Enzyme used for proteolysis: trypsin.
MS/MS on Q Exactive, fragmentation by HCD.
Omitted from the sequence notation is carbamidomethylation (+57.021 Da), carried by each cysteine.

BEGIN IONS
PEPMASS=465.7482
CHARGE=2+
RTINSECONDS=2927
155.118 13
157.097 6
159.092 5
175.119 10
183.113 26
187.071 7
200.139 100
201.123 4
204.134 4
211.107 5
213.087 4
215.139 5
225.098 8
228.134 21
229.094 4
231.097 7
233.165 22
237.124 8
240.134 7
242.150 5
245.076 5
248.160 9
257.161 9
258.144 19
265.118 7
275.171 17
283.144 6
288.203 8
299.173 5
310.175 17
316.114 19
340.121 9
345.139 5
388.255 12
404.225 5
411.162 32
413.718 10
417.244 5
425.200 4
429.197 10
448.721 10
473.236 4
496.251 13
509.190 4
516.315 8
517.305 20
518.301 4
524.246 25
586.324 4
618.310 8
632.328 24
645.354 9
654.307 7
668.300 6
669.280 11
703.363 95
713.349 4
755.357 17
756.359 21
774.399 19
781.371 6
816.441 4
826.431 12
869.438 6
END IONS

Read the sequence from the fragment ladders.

The precursor's neutral mass is 929.482 Da, given m/z 465.7482 and charge 2+.

Take water plus a proton (19.018) as the start and read the y series from the C-terminus:
y2 275.171: +256.153 = tentatively K + Q, order unknown
y3 388.255: +113.084 = L/I
y4 517.305: +129.050 = E
y5 632.328: +115.023 = D
y6 703.363: +71.035 = A
y7 816.441: +113.078 = L/I
Beyond the last y ion, up to the whole peptide (MH+): 114.05 = N

Start at 1.007 (a proton) and follow the b series from the N-terminus:
b2 228.134: +227.127 = tentatively A + R, or L/I + N, or Q + V, order unknown
b3 299.173: +71.039 = A

These steps get as far as NLADEL(256.153 Da), leaving the gaps open. Mass does not tell L from I, so L stands for either.

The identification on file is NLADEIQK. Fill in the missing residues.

Gap 256.153 -> QK (256.154)
Its calculated mass is 929.482 Da, and the precursor gives 929.482.

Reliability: 0.99
Ion assignments: 200.14: a2, 211.11: b2-NH3, 228.13: b2, 257.16: y2-H2O, 258.14: y2-NH3, 275.17: y2, 299.17: b3, 316.11: internal ADE, 388.26: y3, 429.20: internal LADE, 517.31: y4, 632.33: y5, 703.36: y6, 816.44: y7
Another precursor seems to contribute: GVEEVEIR [z=2] - 157.10: b2, 175.12: y1, 288.20: y2, 417.24: y3, 516.32: y4, 645.35: y5, 774.40: y6